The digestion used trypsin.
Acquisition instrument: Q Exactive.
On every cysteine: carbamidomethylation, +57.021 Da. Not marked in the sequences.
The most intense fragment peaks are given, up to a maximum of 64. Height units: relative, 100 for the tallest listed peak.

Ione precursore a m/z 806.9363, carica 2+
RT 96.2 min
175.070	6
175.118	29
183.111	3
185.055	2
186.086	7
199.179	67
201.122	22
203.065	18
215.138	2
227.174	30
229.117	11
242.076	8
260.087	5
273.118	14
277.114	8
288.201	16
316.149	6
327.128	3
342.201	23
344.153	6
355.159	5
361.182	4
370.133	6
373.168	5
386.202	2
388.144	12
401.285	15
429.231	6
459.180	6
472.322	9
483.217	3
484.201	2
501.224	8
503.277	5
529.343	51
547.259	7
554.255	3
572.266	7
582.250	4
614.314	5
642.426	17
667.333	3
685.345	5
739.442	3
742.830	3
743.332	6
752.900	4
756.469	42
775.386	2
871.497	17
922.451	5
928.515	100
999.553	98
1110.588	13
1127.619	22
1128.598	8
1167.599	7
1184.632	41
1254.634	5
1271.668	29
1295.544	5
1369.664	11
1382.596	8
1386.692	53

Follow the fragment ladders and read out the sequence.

At charge 2+, a precursor m/z of 806.9363 gives a neutral mass of 1611.858 Da.

Here is the y series, read from the C-terminus and starting from water plus a proton (19.018):
y1 175.118: +156.100 = R
y2 288.201: +113.083 = L/I
y3 401.285: +113.084 = L/I
y4 472.322: +71.037 = A
y5 529.343: +57.021 = G
y6 642.426: +113.083 = L/I
y7 756.469: +114.043 = N
y8 871.497: +115.028 = D
y9 928.515: +57.018 = G
y10 999.553: +71.038 = A
y11 1127.619: +128.066 = Q
y12 1184.632: +57.013 = G
y13 1271.668: +87.036 = S
y14 1386.692: +115.024 = D
Remaining mass between the last y ion and MH+: 226.17 = maybe L/I + L/I

Beginning at a proton (1.007), read the b ions from the N-terminus:
b2 227.174: +226.167 = maybe L/I + L/I
b3 342.201: +115.027 = D
b4 429.231: +87.030 = S
b6 614.314: +185.083 = a gap consistent with A + N, or G + Q
b7 685.345: +71.031 = A

From these steps alone: <226.167>DSGQAGDNLGALLR. Read L as L or I.

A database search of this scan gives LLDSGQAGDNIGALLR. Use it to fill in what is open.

LL accounts for the 226.167 gap (calc. 226.168).
The peptide's calculated mass is 1611.858 Da.

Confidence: 99%
Peak identities: 175.118 = y1, 288.201 = y2, 401.285 = y3, 472.322 = y4, 529.343 = y5, 642.426 = y6, 756.469 = y7, 871.497 = y8, 928.515 = y9, 999.553 = y10, 1127.619 = y11, 1184.632 = y12, 1271.668 = y13, 1386.692 = y14, 227.174 = b2, 342.201 = b3, 429.231 = b4, 614.314 = b6, 685.345 = b7, 739.442 = y7-NH3, 1110.588 = y11-NH3, 1167.599 = y12-NH3, 1254.634 = y13-NH3, 1369.664 = y14-NH3, 667.333 = b7-H2O, 199.179 = a2, 175.070 = int DS-CO, 185.055 = int DS-H2O, 186.086 = int GQ, 201.122 = int LD-CO, 203.065 = int DS, 229.117 = int LD, 242.076 = int DSG-H2O, 260.087 = int DSG, 273.118 = int SGQ, 316.149 = int LDS, 344.153 = int SGQA, 373.168 = int LDSG, 388.144 = int DSGQ